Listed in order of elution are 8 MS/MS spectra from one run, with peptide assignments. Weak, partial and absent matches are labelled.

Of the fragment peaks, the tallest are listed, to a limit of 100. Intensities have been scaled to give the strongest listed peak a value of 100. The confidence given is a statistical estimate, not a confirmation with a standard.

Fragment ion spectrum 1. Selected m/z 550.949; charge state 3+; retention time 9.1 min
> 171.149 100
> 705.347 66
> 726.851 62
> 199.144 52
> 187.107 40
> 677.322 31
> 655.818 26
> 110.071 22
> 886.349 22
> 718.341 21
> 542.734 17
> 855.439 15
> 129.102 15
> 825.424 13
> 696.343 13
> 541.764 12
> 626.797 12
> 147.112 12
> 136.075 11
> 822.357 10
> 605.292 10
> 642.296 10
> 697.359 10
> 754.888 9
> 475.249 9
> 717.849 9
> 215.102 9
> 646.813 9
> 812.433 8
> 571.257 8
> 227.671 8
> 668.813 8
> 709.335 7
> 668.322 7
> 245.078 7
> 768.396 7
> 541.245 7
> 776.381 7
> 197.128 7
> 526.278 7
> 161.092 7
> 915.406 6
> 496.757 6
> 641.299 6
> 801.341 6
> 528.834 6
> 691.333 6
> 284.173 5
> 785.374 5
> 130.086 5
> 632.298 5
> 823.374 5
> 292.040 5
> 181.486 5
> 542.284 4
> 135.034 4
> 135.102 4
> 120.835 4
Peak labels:
147.112: y1 +K
284.173: y2 +H
526.278: y5 +GNA
768.396: y7 +AK[Carbamyl]
855.439: y8 +S
496.757: y9(2+) +H
626.797: y11(2+) +ME
677.322: y12(2+) +T
726.851: y13(2+) +V
776.381: y14(2+) +V
199.144: b2 +VV
129.102: y1-H2O
130.086: y1-NH3
668.322: y12-H2O(2+)
668.813: y12-NH3(2+)
717.849: y13-H2O(2+)
718.341: y13-NH3(2+)
171.149: a2
110.071: imm(H)
Candidate peptides:
- VVVTMEHSAK[Carbamyl]GNAHK (fairly high)
Elemental formula: C69H115N23O22S; Matched intensity: 49%

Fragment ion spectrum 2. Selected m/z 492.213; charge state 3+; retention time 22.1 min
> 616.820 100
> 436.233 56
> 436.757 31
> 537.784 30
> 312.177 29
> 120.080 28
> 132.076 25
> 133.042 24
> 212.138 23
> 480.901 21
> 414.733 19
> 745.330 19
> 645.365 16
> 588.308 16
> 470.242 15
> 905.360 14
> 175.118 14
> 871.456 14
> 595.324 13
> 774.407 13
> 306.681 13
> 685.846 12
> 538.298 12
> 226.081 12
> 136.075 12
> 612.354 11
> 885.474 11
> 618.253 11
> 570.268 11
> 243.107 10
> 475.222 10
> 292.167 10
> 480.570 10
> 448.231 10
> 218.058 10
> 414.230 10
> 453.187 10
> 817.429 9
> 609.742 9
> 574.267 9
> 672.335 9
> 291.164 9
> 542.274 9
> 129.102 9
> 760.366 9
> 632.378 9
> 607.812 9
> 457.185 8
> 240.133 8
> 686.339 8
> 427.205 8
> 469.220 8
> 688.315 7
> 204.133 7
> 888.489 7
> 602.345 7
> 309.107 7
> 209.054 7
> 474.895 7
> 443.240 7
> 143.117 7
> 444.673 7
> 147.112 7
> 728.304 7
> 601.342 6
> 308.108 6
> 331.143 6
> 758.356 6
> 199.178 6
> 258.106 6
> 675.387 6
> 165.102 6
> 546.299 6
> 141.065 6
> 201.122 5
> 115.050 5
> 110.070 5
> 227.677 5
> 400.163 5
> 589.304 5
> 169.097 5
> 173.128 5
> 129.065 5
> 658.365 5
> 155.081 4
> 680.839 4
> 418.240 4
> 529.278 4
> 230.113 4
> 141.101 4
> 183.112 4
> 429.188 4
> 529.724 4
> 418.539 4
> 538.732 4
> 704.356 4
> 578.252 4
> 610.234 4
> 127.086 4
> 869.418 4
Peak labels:
175.118: y1 +R
312.177: y2 +H
427.205: y3 +D
574.267: y4 +F
688.315: y5 +N
745.330: y6 +G
905.360: y7 +C[Carbamidomethyl]
453.187: y7(2+)
618.253: y10(2+) +C[Carbamidomethyl]GL
141.065: b2 +GT[Dehydrated]
240.133: b3 +V
400.163: b4 +C[Carbamidomethyl]
457.185: b5 +G
570.268: b6 +L
728.304: y6-NH3
444.673: y7-NH3(2+)
529.724: y9-NH3(2+)
609.742: y10-NH3(2+)
212.138: a3
429.188: a5
542.274: a6
331.143: internal-C[Carbamidomethyl]GL
110.070: imm(H)
120.080: imm(F)
133.042: imm(C(cam))
Candidate peptides:
- GT[Dehydrated]VC[Carbamidomethyl]GLC[Carbamidomethyl]GNFDHR (fairly high)
Elemental formula: C60H91N21O19S2; Matched intensity: 26%

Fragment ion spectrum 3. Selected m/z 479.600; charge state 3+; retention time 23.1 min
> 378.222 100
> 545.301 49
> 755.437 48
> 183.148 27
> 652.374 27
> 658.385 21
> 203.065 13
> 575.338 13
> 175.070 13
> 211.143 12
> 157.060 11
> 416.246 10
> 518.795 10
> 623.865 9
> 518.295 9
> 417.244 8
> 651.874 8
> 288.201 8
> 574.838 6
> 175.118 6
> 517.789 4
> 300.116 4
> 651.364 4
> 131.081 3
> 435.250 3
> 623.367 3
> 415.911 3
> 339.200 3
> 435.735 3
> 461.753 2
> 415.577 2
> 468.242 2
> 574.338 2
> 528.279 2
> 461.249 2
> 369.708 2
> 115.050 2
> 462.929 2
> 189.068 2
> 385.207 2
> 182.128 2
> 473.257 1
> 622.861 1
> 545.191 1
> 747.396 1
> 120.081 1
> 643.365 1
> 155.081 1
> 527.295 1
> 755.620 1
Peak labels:
175.118: y1 +R
288.201: y2 +L
417.244: y3 +E
545.301: b5
658.385: b6 +L
755.437: b7 +P
378.222: b7(2+)
527.295: y4-H2O
528.279: y4-NH3
369.708: b7-NH3(2+)
Candidate peptides:
- STKDLLPHQELR (medium)

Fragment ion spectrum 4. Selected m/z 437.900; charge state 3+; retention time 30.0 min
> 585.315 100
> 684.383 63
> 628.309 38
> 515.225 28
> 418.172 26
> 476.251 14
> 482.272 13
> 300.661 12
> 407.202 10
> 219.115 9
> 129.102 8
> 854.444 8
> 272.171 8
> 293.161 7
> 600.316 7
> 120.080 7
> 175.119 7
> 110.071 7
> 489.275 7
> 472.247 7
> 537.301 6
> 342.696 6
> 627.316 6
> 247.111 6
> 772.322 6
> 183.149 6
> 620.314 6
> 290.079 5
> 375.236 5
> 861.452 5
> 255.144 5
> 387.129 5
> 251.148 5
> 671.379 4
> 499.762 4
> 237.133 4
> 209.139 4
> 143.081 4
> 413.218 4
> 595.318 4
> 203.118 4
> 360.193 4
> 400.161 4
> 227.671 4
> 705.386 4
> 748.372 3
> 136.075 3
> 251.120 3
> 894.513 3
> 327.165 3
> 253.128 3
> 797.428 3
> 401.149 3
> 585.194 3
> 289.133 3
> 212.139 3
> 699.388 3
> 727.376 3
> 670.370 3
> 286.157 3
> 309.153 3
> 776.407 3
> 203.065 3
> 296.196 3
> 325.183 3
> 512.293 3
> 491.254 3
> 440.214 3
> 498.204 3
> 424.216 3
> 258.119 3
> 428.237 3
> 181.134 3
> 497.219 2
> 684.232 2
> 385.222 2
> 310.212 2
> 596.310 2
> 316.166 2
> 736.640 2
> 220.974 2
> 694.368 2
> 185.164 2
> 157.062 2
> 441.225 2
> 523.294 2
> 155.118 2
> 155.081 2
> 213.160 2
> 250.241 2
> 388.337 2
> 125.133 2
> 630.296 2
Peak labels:
175.119: y1 +R
272.171: y2 +P
585.315: y5 +MT[Dehydrated]V
293.161: y5(2+)
684.383: y6 +V
342.696: y6(2+)
894.513: y8 +PI
289.133: b2 +KC[Carbamidomethyl]
418.172: b3 +E
515.225: b4 +P
258.119: b4(2+)
628.309: b5 +I
727.376: b6 +V
255.144: y2-NH3
400.161: b3-H2O
401.149: b3-NH3
497.219: b4-H2O
498.204: b4-NH3
600.316: a5
185.164: internal-IV-CO
213.160: internal-IV
290.079: internal-C[Carbamidomethyl]E
310.212: internal-PIV
387.129: internal-C[Carbamidomethyl]EP
413.218: internal-VMT[Dehydrated]V
Candidate peptides:
- KC[Carbamidomethyl]EPIVMT[Dehydrated]VPR (fairly high)
Elemental formula: C57H98N16O15S2; Matched intensity: 54%

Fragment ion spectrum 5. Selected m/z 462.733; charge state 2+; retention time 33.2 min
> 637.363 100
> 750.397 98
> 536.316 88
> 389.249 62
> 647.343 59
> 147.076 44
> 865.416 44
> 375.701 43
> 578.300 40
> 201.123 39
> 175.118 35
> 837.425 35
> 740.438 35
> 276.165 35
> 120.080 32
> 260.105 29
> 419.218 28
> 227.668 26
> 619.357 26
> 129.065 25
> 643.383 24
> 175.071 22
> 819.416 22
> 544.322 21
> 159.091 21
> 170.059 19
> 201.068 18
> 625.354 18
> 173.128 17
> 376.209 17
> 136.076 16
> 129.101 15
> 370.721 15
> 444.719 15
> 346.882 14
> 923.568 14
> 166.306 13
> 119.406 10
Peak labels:
175.118: y1 +R
276.165: y2 +T
389.249: y3 +L
536.316: y4 +F
619.357: y5 +T[Dehydrated]
750.397: y6 +M
375.701: y6(2+)
837.425: y7 +S
419.218: y7(2+)
175.071: b2 +SS
819.416: y7-H2O
147.076: a2
120.080: imm(F)
Candidate peptides:
- SSMT[Dehydrated]FLTR (medium)

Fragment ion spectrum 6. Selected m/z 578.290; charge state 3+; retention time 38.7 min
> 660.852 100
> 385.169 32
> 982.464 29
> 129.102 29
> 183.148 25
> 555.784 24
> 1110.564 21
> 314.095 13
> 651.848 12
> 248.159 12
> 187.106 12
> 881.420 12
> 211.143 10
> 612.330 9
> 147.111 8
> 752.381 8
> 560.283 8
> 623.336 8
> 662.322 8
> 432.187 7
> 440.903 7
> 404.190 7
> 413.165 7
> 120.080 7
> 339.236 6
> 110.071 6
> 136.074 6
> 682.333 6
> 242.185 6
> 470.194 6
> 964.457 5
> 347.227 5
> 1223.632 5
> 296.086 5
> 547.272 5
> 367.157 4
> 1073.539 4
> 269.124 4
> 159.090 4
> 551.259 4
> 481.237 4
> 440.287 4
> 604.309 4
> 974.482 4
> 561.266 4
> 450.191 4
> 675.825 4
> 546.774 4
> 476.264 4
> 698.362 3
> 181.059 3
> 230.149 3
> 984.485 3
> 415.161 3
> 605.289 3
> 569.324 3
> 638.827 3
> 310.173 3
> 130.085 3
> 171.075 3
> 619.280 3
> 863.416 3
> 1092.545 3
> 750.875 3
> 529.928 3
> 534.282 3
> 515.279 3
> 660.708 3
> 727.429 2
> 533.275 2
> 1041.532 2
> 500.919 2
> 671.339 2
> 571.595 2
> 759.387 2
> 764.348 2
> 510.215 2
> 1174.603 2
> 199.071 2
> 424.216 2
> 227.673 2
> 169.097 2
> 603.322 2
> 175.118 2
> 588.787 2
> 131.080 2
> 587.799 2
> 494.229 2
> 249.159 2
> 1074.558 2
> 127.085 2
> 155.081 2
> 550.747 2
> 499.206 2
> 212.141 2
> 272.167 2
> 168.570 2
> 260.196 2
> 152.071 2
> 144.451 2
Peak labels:
147.111: y1 +K
248.159: y2 +T
347.227: y3 +V
476.264: y4 +E
623.336: y5 +F
752.381: y6 +E
881.420: y7 +E
982.464: y8 +T
1110.564: y9 +K
555.784: y9(2+)
1223.632: y10 +L
612.330: y10(2+)
660.852: y11(2+) +P
199.071: b2 +[Glu->pyro-Glu]-ES
314.095: b3 +D
413.165: b4 +V
510.215: b5 +P
129.102: y1-H2O
130.085: y1-NH3
230.149: y2-H2O
863.416: y7-H2O
1092.545: y9-H2O
546.774: y9-H2O(2+)
547.272: y9-NH3(2+)
603.322: y10-H2O(2+)
651.848: y11-H2O(2+)
759.387: y13-NH3(2+)
181.059: b2-H2O
296.086: b3-H2O
605.289: b6-H2O
964.457: b9-NH3
171.075: a2
385.169: a4
183.148: internal-PL-CO
211.143: internal-PL
242.185: internal-LK
339.236: internal-PLK
440.287: internal-PLKT
569.324: internal-PLKTE
120.080: imm(F)
Candidate peptides:
- [Glu->pyro-Glu]-ESDVPLKTEEFEVTK (medium)

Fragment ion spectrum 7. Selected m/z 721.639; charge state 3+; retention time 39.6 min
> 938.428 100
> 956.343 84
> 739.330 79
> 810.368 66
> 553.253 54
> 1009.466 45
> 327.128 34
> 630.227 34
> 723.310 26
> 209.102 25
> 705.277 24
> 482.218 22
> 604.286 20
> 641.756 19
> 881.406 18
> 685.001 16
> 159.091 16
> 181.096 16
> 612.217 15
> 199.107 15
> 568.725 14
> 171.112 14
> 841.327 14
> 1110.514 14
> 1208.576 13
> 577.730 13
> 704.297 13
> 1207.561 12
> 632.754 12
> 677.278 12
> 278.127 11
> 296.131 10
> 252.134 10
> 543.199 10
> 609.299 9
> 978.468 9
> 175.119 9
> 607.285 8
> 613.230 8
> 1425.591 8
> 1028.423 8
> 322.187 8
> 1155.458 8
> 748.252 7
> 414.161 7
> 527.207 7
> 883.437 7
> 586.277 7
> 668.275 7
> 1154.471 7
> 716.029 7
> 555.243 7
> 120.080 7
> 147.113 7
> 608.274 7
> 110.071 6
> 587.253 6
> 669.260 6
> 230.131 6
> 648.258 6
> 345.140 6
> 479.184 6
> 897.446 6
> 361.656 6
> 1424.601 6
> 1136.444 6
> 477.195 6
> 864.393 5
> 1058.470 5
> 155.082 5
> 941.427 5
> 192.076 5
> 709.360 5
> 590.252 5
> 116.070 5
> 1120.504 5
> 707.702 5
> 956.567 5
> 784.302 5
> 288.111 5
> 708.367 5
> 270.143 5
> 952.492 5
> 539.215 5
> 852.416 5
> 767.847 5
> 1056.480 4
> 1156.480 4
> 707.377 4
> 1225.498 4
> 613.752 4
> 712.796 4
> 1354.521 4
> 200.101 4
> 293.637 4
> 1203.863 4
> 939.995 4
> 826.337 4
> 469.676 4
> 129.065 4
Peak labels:
175.119: y1 +R
322.187: y2 +F
482.218: y3 +C[Carbamidomethyl]
553.253: y4 +A
739.330: y5 +W
810.368: y6 +A
881.406: y7 +A
938.428: y8 +G
1009.466: y9 +A
1110.514: y10 +T
1207.561: y11 +P
604.286: y11(2+)
209.102: b2 +AH
296.131: b3 +S
543.199: b5 +SC[Carbamidomethyl]
630.227: b6 +S
784.302: b8 +PG
841.327: b9 +G
956.343: b10 +D
527.207: b11(2+) +P
577.730: b12(2+) +T
1225.498: b13 +A
641.756: b14(2+) +G
677.278: b15(2+) +A
1424.601: b16 +A
712.796: b16(2+)
361.656: y5-NH3(2+)
864.393: y7-NH3
278.127: b3-H2O
612.217: b6-H2O
469.676: b10-H2O(2+)
1136.444: b12-H2O
568.725: b12-H2O(2+)
632.754: b14-H2O(2+)
668.275: b15-H2O(2+)
129.065: internal-AG
155.082: internal-PG
171.112: internal-PT-CO
181.096: internal-PT-H2O
199.107: internal-PT
200.101: internal-AGA
252.134: internal-PTA-H2O
270.143: internal-PTA
327.128: internal-PGGD
110.071: imm(H)
120.080: imm(F)
159.091: imm(W)
Candidate peptides:
- AHSSC[Carbamidomethyl]SPGGDPTAGAAWAC[Carbamidomethyl]FR (high)
Elemental formula: C90H131N29O30S2; Matched intensity: 71%; Termini: one end was not made by the enzyme

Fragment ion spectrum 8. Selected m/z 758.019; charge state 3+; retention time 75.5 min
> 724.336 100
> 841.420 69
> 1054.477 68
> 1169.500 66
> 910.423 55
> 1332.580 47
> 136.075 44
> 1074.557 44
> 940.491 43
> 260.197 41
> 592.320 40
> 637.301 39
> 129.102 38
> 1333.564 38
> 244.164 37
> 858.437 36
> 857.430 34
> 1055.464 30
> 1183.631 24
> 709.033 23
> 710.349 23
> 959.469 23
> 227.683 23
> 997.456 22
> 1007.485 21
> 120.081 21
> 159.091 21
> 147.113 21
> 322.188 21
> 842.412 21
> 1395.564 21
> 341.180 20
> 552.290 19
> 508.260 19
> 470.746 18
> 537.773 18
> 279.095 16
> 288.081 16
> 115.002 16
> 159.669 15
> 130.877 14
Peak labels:
322.188: y2 +FR
508.260: y3 +W
637.301: y4 +E
724.336: y5 +S
910.423: y6 +W
997.456: y7 +S
1054.477: y8 +G
1169.500: y9 +D
1332.580: y10 +Y
841.420: b8
940.491: b9 +V
470.746: b9(2+)
552.290: b10(2+) +Y
341.180: internal-KPD
120.081: imm(F)
136.075: imm(Y)
159.091: imm(W)
Candidate peptides:
- LC[Carbamidomethyl]GKPDVAVYDGSWSEWFR (high)
Elemental formula: C104H146N26O30S; Matched intensity: 52%; Termini: one end was not made by the enzyme

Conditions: The sample was taken from Homo sapiens. Sample details: material: colon biopsy tissue; clinical group: severe ulcerative colitis; treatment: none (no infliximab history). Proteins were subjected to digestion with trypsin. Acquired on Orbitrap Exploris 480 with HCD.